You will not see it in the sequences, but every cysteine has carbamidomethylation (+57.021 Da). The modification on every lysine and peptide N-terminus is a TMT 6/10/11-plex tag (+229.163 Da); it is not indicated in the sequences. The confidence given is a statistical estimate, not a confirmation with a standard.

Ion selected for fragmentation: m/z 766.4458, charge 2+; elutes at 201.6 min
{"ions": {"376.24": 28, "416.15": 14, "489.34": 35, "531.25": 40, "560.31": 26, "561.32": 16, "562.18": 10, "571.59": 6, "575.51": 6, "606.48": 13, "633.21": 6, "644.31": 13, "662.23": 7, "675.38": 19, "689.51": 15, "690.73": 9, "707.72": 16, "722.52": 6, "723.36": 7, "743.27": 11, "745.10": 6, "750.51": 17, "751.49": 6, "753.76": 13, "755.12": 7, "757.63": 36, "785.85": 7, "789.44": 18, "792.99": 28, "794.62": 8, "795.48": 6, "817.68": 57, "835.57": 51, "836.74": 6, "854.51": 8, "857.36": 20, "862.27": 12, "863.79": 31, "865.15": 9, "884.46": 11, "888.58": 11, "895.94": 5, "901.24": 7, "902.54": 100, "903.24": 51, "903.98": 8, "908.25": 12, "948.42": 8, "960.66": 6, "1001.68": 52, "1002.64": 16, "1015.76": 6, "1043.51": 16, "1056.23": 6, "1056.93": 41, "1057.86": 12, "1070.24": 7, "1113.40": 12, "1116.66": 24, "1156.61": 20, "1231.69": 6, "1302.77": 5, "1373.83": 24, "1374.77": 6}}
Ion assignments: y1 +K 376.24 | y2 +L 489.34 | y3 +W 675.38 | y4 +N 789.44 | y5 +V 888.58 | y6 +I 1001.68 | y7 +D 1116.66 | y8 +D 1231.69 | b2 +AD 416.15 | b3 +D 531.25 | b4 +I 644.31 | b5 +V 743.27 | b6 +N 857.36 | b7 +W 1043.51 | b8 +L 1156.61 | p-H2O²⁺ 757.63 | y6+i 1002.64
Candidate: ADDIVNWLK
Confidence: 0.99
Also possible: none in contention
Elemental formula: C65[13C]8H116N14[15N]2O19; Theoretical neutral mass: 1530.8812 Da; Intensity explained: 34%; Bonds covered: 8 of 8; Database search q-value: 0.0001; Species: Rattus norvegicus; Observed mass: 1530.877 Da; Stretches of unproven order: none

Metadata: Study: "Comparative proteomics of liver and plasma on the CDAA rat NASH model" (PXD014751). Organism: Rattus norvegicus. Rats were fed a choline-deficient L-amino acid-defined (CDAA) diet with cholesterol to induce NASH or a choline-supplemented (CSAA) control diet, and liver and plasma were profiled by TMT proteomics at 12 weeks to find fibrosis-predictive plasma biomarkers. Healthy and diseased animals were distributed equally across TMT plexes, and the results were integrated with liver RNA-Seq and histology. The sample: strain: Han Wistar (RjHan:WI); time: 12 weeks on diet; diet: CDAA and CSAA animals mixed in one TMT plex. Digestion protease: trypsin. The measurements used Orbitrap Fusion Lumos as the mass spectrometer and CID for fragmentation. MS2 resolution: low (0.5 m/z tolerance).